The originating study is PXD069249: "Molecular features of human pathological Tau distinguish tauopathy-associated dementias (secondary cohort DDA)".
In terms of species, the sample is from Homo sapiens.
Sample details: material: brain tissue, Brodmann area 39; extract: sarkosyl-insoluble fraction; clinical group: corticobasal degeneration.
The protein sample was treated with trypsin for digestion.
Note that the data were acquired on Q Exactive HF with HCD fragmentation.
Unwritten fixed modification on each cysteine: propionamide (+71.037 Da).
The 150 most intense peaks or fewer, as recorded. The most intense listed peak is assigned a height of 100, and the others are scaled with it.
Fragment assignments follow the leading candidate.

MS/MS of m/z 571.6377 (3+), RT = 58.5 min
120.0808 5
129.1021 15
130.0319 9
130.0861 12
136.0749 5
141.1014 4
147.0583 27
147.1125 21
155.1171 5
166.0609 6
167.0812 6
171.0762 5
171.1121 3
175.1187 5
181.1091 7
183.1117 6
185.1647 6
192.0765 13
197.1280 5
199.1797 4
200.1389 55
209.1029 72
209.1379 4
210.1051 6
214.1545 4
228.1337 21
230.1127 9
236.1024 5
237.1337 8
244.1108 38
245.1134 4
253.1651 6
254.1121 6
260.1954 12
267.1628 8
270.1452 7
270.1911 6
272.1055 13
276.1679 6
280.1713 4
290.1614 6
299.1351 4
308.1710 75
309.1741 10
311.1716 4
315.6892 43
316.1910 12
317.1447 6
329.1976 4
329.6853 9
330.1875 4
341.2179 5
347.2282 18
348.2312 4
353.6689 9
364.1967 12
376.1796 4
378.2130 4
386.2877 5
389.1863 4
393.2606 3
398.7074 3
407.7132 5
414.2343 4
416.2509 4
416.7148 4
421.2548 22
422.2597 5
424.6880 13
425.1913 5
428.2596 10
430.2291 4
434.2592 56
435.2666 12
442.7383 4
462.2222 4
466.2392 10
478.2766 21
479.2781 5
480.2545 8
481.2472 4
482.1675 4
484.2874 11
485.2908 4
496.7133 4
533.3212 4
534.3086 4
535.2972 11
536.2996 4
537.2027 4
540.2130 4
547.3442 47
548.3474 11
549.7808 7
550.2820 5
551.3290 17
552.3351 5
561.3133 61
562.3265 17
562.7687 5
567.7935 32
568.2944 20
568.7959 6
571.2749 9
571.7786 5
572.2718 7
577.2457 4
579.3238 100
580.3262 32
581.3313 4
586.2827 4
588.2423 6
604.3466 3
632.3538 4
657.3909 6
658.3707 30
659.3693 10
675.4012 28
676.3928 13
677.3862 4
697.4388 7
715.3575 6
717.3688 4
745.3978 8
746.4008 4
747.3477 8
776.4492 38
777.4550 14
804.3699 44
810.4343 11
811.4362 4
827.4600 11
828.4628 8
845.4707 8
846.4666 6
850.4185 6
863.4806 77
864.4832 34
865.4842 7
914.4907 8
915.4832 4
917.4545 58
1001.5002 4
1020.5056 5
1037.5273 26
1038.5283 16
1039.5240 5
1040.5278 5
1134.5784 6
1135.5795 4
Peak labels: 129.1021 is y1-H2O, 130.0861 is y1-NH3, 147.1125 is y1, 171.1121 is int(IG), 181.1091 is a2, 209.1029 is b2, 209.1379 is int(HV-CO), 210.1051 is b2 iso1, 230.1127 is int(TQ), 237.1337 is int(HV), 244.1108 is int(PC-CO), 245.1134 is int(PC-CO) iso1, 260.1954 is y2, 272.1055 is int(PC), 299.1351 is int(STQ-H2O), 308.1710 is b3, 309.1741 is b3 iso1, 317.1447 is int(STQ), 329.1976 is y6-H2O^2, 329.6853 is b7-H2O^2, 330.1875 is b7-H2O^2 iso1, 347.2282 is y3, 348.2312 is y3 iso1, 393.2606 is a4, 416.2509 is y4-H2O, 421.2548 is b4, 422.2597 is b4 iso1, 430.2291 is int(STQI), 434.2592 is y4, 435.2666 is y4 iso1, 478.2766 is b5, 479.2781 is b5 iso1, 547.3442 is y5, 548.3474 is y5 iso1, 551.3290 is a6, 552.3351 is a6 iso1, 561.3133 is b6-H2O, 567.7935 is y10^2, 568.2944 is y10^2 iso1, 568.7959 is y10^2 iso2, 579.3238 is b6, 580.3262 is b6 iso1, 581.3313 is b6 iso2, 588.2423 is int(PCSTQ), 657.3909 is y6-H2O, 658.3707 is b7-H2O, 659.3693 is b7-H2O iso1, 675.4012 is y6, 776.4492 is y7, 777.4550 is y7 iso1, 845.4707 is y8-H2O, 846.4666 is y8-H2O iso1, 850.4185 is b8, 863.4806 is y8, 864.4832 is y8 iso1, 865.4842 is y8 iso2, 1037.5273 is y9, 1038.5283 is y9 iso1, 1039.5240 is y9 iso2, 1040.5278 is y9 iso3, 1134.5784 is y10, 1135.5795 is y10 iso1
Matches:
* AHVIGTPCSTQISSLK, firm
Molecular formula: C73H125N21O24S
Monoisotopic mass: 1711.8927 Da
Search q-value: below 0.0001
Species: Homo sapiens